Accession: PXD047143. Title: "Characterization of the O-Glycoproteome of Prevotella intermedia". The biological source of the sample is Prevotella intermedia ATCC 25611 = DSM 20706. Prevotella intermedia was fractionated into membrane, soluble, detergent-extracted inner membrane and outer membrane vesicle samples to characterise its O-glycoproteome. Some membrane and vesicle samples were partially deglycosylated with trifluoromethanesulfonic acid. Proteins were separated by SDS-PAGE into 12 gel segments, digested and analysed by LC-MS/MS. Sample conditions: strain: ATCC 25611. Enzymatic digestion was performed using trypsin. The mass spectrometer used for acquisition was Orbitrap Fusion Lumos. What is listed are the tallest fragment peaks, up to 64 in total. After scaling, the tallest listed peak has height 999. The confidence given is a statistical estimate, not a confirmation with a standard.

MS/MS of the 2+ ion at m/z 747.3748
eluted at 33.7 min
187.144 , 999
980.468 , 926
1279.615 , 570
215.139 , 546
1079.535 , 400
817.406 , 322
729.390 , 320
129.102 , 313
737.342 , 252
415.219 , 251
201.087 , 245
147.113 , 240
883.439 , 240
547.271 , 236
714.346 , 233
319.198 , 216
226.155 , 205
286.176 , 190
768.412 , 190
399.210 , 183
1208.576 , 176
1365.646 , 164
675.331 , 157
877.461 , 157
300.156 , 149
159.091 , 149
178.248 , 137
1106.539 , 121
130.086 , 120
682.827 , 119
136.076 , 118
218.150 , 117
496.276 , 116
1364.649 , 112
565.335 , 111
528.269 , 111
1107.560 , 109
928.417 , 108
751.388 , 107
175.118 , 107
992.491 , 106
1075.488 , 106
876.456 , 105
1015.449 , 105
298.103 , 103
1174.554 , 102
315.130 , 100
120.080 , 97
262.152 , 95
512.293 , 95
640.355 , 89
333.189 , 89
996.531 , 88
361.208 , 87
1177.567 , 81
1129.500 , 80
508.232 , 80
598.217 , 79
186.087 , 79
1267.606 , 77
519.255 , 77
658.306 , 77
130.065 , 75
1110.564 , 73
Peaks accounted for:
147.11  y1
361.21  y3
547.27  y5
675.33  y6
817.41  y8
980.47  y9
1079.54  y10
1208.58  y11
1279.62  y12
215.14  b2
286.18  b3
415.22  b4
129.10  y1-H2O
130.09  y1-NH3
658.31  y6-NH3
496.28  b5-H2O
187.14  a2
201.09  internal AE
300.16  internal AEV
136.08  immonium Y
Interpretation: TIAEVYAAQGEVDK
Estimated probability: 0.99
Bonds covered: 9 of 13; Residues the ladder does not order: T1-I2, G10-E11, V12-D13
Probably mixed in: QGEANDFPIGEASR [z=2] - y1 175.12, b2 186.09, y2 262.15, b3 315.13, y3 333.19, y5 519.26, y7 729.39, y8 876.46